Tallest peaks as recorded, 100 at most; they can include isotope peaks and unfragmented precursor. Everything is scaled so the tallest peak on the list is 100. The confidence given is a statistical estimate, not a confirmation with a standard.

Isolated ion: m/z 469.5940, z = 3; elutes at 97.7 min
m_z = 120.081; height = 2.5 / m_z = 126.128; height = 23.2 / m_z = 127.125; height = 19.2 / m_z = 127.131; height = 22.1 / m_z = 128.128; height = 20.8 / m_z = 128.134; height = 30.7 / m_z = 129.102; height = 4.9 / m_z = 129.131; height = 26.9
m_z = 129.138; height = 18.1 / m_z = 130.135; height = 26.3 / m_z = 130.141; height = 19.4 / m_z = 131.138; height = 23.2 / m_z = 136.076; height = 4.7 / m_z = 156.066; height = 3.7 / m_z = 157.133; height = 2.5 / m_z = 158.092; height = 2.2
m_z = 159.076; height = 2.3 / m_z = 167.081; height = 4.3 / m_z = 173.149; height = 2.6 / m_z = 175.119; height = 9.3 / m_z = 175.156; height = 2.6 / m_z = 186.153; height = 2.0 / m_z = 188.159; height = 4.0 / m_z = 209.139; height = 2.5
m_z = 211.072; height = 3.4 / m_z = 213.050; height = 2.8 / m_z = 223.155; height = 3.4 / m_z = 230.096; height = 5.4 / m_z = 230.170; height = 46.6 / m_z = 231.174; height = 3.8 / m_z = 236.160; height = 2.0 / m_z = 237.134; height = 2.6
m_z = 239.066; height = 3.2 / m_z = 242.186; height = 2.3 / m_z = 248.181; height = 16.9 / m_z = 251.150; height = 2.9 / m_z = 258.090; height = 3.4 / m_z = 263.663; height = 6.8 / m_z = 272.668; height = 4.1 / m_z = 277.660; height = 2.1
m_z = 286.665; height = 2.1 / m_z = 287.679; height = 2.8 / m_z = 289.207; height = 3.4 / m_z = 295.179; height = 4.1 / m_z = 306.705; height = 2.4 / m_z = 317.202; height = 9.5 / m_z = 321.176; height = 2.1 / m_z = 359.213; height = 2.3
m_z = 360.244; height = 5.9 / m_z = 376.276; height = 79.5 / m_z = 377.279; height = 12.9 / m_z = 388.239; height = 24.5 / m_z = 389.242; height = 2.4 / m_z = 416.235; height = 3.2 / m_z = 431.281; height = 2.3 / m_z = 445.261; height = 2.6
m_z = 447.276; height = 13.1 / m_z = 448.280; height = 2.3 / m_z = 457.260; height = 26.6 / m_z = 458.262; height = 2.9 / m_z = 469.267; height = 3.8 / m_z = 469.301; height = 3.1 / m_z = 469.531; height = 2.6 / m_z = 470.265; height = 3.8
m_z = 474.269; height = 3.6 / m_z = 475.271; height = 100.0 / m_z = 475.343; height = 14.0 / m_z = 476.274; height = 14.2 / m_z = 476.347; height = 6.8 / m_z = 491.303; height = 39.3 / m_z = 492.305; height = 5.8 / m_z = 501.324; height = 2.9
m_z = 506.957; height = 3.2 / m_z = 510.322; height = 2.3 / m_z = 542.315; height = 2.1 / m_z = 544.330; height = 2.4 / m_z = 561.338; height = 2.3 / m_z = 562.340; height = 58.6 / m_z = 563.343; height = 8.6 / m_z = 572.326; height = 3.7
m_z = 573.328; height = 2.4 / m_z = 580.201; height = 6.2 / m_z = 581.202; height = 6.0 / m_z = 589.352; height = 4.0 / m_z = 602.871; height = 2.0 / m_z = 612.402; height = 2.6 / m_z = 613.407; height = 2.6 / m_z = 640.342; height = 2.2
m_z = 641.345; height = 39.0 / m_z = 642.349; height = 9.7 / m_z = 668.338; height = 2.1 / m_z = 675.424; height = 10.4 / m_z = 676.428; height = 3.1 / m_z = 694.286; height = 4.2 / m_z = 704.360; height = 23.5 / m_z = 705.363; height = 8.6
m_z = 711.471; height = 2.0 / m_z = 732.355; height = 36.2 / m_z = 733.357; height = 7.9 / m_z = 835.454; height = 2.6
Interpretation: (+229.16)-SASPC(+57.02)IADK(+229.16), probability 99%
Monoisotopic mass: 1405.7641 Da
Share of listed intensity explained: 76%
Source protein: Tyrosine-protein phosphatase non-receptor type 12 (PTPN12, Q05209)
Organism: Homo sapiens
Ions assigned: reporter ion at 126.128; reporter ion at 127.125; reporter ion at 127.131; reporter ion at 128.128; reporter ion at 128.134; reporter ion at 129.131; reporter ion at 129.138; reporter ion at 130.135; reporter ion at 130.141; reporter ion at 131.138; int. AS at 159.076; int. PC(+57.02)-CO at 230.096; intact tag at 230.170; intact tag isotope at 231.174; int. PC(+57.02) at 258.090; y3-H2O++ at 272.668; a1+ at 289.207; b1+ at 317.202; a2+ at 360.244; y1+ at 376.276; y1+ isotope at 377.279; b2+ at 388.239; b2+ isotope at 389.242; a3+ at 447.276; a3+ isotope at 448.280; b3-H2O+ at 457.260; b3-H2O+ isotope at 458.262; b3+ at 475.271; b3+ isotope at 476.274; y2+ at 491.303; y2+ isotope at 492.305; y3-H2O+ at 544.330; y3+ at 562.340; y3+ isotope at 563.343; b4+ at 572.326; b4+ isotope at 573.328; y4+ at 675.424; y4+ isotope at 676.428; a5+ at 704.360; a5+ isotope at 705.363; b5+ at 732.355; b5+ isotope at 733.357; y5+ at 835.454

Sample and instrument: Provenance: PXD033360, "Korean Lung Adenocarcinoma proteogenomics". The sample under study is from Homo sapiens. Experimental condition: material: lung tissue; clinical group: never-smoker lung adenocarcinoma without EGFR or ALK alteration; extract: tryptic peptides, high-pH reversed-phase fraction, global proteome; fraction: 10. The proteins had been digested by trypsin. Peptides were fragmented with HCD and the spectra were recorded on Q Exactive.